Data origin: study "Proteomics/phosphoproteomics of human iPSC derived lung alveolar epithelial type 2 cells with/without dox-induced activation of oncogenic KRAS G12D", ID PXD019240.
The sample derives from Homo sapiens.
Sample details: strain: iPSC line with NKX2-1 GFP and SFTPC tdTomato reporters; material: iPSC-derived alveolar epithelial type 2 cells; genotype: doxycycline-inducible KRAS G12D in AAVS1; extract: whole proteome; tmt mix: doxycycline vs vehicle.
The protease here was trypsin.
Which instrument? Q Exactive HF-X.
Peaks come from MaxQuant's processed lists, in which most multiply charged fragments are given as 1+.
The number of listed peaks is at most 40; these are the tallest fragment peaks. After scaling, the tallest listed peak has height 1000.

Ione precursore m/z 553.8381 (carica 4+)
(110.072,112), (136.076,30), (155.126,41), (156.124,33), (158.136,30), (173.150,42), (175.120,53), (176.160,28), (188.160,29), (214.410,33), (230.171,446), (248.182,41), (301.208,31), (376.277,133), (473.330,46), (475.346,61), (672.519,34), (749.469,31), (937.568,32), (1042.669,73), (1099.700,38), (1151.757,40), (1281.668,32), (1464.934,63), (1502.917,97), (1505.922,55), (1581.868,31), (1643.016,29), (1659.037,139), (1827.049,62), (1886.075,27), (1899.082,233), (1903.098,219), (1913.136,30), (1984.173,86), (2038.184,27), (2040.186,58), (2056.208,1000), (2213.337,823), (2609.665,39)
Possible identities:
* (tmt)-AEC(cam)NK(tmt)GYVK(tmt)VK(tmt): 90%
PTMs: a TMT 6/10/11-plex tag on the N-terminus, carbamidomethylation on C3, a TMT 6/10/11-plex tag on K5, a TMT 6/10/11-plex tag on K9 and a TMT 6/10/11-plex tag on K11
Precursor error: +0.5 ppm
Bond coverage: 5 of 10
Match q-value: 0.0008
Species: Homo sapiens
Precursor neutral mass: 2211.323 Da
Order taken from the database: E2-K5, G6-Y7, V8-K9
Annotation: immonium Y = 136.076 | tag ion = 230.171 | b1 = 301.208 | y1 = 376.277 | y2 = 475.346 | y6 = 1151.757 | b7 = 1281.668